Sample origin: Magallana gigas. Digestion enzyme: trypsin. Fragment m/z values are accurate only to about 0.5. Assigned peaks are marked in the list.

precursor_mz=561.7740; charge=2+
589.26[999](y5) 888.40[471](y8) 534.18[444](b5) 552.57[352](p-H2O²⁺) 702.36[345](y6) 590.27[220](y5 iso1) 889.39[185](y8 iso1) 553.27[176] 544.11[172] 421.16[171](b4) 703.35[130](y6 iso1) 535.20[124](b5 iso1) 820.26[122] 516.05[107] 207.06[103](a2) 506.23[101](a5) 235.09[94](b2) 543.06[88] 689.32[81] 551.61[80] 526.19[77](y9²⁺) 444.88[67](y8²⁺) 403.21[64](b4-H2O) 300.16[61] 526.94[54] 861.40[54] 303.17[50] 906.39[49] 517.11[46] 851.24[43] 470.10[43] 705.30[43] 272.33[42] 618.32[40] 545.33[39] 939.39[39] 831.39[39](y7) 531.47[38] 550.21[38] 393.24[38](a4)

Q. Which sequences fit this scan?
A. AYGELPESTR [confident]